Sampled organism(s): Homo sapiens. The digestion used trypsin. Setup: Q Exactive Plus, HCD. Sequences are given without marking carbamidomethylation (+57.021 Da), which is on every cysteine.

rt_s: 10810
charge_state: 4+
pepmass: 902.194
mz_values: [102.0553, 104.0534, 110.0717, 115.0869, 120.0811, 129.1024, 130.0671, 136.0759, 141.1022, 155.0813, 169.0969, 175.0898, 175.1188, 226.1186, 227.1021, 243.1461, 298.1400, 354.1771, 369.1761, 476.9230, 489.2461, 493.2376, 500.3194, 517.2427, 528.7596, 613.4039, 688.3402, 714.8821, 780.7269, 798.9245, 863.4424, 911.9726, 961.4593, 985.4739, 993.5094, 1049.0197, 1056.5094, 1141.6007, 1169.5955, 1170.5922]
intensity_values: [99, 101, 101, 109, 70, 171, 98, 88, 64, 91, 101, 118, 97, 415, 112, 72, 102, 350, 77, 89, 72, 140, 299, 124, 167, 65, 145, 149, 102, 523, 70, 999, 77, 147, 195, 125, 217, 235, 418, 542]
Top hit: SFREPAPAEALPQQYPEPAPAALCGPPPRAPS[Phospho]R [strong, 90%]
Elemental formula: C157H242N45O49PS
Bonds covered: 5 of 32
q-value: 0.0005
From protein: Interferon regulatory factor 2-binding protein 1 (IRF2BP1, Q8IU81)
Residues: 340-372
Protein's organism: Homo sapiens
Order not fixed by the main ion series: S1-A6, P7-E9, P12-S32
Explained peaks:
mz,ion
911.9726,y18-H3PO4 2+
1170.5922,b11 13C
798.9245,y16-H3PO4 2+
1169.5955,b11
226.1186,internal PQ
354.1771,internal PQQ
1141.6007,a11
1056.5094,b10
993.5094,y19-H3PO4 2+
528.7596,b10 2+
714.8821,y14-H3PO4 2+
985.4739,b9
688.3402,b6
493.2376,b9 2+
517.2427,internal PQQY
227.1021,internal EP
298.1400,internal EPA
169.0969,internal PA
102.0553,E immonium
175.1188,y1
155.0813,internal GP
136.0759,Y immonium
369.1761,internal APAE
863.4424,y17-H3PO4 2+
120.0811,F immonium
141.1022,internal PA-CO